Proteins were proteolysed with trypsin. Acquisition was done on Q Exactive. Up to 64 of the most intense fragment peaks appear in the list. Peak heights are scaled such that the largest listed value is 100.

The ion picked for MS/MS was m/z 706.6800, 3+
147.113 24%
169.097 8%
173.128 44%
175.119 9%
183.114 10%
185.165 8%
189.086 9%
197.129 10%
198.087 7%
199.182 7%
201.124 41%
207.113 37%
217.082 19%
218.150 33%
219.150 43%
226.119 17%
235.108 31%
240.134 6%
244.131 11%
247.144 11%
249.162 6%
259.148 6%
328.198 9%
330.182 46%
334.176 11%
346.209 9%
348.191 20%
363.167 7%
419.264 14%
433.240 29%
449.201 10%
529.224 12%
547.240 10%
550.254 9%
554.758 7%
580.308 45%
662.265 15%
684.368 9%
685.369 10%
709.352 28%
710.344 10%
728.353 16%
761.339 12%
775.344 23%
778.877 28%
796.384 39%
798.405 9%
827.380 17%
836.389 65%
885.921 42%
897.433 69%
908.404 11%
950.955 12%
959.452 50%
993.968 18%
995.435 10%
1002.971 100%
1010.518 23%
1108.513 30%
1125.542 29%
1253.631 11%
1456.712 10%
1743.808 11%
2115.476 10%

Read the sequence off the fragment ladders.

Precursor: m/z 706.6800; charge: 3+; neutral mass: 2117.018 Da.

We read the y series from the C-terminus, starting from water plus a proton (19.018):
y1 147.113: +128.095 = K
y2 218.150: +71.037 = A
y3 346.209: +128.059 = Q
y4 433.240: +87.031 = S
y5 580.308: +147.068 = F
y6 709.352: +129.044 = E
y7 796.384: +87.032 = S
y8 897.433: +101.049 = T
y9 1010.518: +113.085 = L/I
y10 1125.542: +115.024 = D
y11 1253.631: +128.089 = K
The whole peptide (MH+) lies 864.39 above the last y ion, matching an unassigned stretch

The b ladder begins at 1.007 (a proton) and is read from the N-terminus:
b2 201.124: +200.117 = a gap (could be L/I + S, or T + V, in either order)
b3 348.191: +147.067 = F
b ion 1108.513: +760.322 = an unassigned stretch

The complement of y 1253.631 lies 517.21 from b 348.191: an unassigned stretch

Combined: (200.117 Da)F(517.21 Da)KDLTSEFSQAK. These steps give only the mass of each gap. Leu and Ile weigh the same, so both are written L.

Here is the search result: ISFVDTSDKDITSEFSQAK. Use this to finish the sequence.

Gap 200.117 -> IS (200.116)
Gap 517.21 -> VDTSD (517.202)
The peptide's calculated mass is 2117.016 Da.

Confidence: 0.99
Peaks accounted for:
mz,ion
1002.971,y18^2
897.433,y8
836.389,y15^2
959.452,y17^2
330.182,b3-18
580.308,y5
173.128,a2
219.150,internal FV-28
885.921,y16^2
201.124,b2
796.384,y7
207.113,internal SF-28
218.150,y2
235.108,internal SF
1108.513,b10
1125.542,y10
433.240,y4
778.877,y14^2
709.352,y6
147.113,y1
1010.518,y9
348.191,b3
217.082,internal DT
993.968,y18-18^2
827.380,y15-18^2
728.353,y13^2
950.955,b17^2
247.144,internal FV
1253.631,y11
334.176,internal SFV
244.131,internal DK
449.201,internal SFVD
183.114,b2-18
189.086,internal TS
346.209,y3
328.198,y3-18
554.758,b10^2
363.167,internal FSQ